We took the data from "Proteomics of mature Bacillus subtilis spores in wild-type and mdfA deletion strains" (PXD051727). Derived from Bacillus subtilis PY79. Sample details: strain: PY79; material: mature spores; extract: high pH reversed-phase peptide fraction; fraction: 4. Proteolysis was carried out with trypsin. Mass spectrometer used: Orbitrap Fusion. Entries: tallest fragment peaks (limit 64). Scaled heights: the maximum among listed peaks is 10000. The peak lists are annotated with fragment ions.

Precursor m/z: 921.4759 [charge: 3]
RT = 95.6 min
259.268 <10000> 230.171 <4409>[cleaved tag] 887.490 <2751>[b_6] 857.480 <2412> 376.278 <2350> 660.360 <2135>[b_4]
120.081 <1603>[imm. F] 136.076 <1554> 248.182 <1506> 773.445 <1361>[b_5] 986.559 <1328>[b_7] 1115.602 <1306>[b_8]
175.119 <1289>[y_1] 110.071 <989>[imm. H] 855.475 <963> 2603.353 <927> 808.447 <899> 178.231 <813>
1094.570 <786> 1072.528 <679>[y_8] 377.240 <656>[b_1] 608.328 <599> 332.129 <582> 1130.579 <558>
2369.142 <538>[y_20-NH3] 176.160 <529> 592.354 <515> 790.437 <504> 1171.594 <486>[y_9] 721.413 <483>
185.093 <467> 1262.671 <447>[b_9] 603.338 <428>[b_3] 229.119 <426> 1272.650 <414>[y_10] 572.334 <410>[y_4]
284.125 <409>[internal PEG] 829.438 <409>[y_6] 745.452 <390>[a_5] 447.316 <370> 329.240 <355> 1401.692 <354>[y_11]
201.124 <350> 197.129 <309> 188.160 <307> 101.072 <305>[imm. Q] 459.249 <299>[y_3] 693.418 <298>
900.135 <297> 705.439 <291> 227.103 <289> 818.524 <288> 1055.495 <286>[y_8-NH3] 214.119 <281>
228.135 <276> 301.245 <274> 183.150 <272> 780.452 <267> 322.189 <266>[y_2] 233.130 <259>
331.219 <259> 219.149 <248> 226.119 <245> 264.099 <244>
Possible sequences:
* [+229.1629]-FPEGINVEFVETVNEQELHFR	near certain, 99%
Cleavages seen: 17 of 20; Neutral mass: 2761.406 Da